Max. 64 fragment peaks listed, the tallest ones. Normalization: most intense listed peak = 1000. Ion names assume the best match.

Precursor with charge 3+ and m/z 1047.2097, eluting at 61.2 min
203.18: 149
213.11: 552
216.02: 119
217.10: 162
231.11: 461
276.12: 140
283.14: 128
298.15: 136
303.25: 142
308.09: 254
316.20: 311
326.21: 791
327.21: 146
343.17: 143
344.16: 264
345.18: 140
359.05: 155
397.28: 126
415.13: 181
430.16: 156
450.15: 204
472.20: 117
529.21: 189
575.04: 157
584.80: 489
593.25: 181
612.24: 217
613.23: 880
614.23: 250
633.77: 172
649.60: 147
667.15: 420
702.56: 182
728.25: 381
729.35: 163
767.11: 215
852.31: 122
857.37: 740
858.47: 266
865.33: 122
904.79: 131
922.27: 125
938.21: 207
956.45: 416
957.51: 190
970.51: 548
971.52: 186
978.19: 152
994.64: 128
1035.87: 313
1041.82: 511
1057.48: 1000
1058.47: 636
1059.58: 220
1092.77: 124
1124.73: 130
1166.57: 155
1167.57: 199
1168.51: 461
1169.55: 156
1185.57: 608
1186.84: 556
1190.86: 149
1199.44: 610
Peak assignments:
- y2 +KR, 303.25
- y3 +F, 450.15
- y4 +Y, 613.23
- y5 +D, 728.25
- y6 +E, 857.37
- y7 +I, 970.51
- y8 +S, 1057.48
- y9 +Q, 1185.57
- y9^2, 593.25
- y15^2, 938.21
- y18^2 +PLV, 1092.77
- y20^2 +GR, 1199.44
- b2 +ET, 231.11
- b3 +I, 344.16
- b4 +A, 415.13
- b5 +N, 529.21
- b9, 956.45
- b11 +PL, 1166.57
- b17^2, 904.79
- b18^2 +F, 978.19
- y9-18, 1167.57
- y9-17, 1168.51
- b6-18, 612.24
- a3, 316.20
- y4 M+1, 614.23
- y5 M+1, 729.35
- y6 M+1, 858.47
- b9 M+1, 957.51
- y7 M+1, 971.52
- y8 M+1, 1058.47
- y9-17 M+1, 1169.55
Best match: ETIANTLGRPLVLNDEAFQSIEDYFKR, probability 0.99
Monoisotopic mass: 3138.5986 Da; Mass error: +2.8 ppm; Backbone bonds with an ion: 17 of 26; Precursor neutral mass: 3138.607 Da

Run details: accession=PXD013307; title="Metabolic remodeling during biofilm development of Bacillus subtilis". The sample comes from Bacillus subtilis subsp. subtilis NCIB 3610 = ATCC 6051 = DSM 10. Sample details: strain: NCIB 3610; material: pellicle biofilm cells; time: 32 h. Peptides were produced with trypsin as the protease. Fragmentation method: HCD. Fragment masses are of low resolution, good to about 0.5 m/z.